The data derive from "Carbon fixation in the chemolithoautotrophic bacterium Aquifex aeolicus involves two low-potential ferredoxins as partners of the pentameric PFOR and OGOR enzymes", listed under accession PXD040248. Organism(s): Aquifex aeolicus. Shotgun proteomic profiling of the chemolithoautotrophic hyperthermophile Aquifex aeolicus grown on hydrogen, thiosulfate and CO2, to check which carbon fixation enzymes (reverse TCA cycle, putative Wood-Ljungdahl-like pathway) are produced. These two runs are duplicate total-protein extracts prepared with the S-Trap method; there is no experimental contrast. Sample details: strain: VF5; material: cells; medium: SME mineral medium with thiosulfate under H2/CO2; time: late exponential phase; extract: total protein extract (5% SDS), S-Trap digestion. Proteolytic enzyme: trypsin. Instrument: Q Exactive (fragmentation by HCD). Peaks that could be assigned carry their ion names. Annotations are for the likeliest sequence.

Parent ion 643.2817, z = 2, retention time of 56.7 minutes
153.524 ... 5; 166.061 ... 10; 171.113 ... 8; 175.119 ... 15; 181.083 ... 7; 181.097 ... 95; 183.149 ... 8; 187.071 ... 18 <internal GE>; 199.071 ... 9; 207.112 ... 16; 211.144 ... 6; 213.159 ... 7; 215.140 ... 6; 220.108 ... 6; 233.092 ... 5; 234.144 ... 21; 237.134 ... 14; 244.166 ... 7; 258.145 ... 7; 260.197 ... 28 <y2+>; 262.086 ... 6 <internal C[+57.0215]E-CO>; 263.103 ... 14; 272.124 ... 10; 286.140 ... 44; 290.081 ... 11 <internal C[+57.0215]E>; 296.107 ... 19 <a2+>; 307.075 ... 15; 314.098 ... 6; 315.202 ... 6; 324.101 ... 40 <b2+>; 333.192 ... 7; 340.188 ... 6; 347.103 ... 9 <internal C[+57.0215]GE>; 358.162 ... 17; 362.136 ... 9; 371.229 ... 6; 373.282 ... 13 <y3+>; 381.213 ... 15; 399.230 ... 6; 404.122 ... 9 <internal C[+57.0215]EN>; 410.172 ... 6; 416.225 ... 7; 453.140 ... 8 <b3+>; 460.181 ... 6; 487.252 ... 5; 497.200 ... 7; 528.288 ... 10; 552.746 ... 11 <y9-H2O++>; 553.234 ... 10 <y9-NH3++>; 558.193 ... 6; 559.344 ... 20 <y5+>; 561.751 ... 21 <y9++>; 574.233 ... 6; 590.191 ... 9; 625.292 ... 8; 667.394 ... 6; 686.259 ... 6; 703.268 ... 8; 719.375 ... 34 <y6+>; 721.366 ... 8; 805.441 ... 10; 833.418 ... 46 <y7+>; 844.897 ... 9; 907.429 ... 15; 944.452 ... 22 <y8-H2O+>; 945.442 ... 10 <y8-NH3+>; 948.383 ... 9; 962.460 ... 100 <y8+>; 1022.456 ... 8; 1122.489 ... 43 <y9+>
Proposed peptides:
* YC[+57.0215]ENC[+57.0215]GEIIK	99%
Modified residues: carbamidomethylation on C2 and carbamidomethylation on C5 | Chemical formula: C53H84N14O19S2 | Calculated monoisotopic mass: 1284.5479 Da | Mass error: +0.8 ppm | Explained intensity: 46% | Bond coverage: 7 of 9 | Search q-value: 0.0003 | Protein match: Isoleucine--tRNA ligase (ileS, O66651) | Protein positions: 495-504 | Taxon: Aquifex aeolicus | Observed mass: 1284.549 Da | Peptide ends: one end was not made by the enzyme | Order not shown by the fragments: G6-E7, I9-K10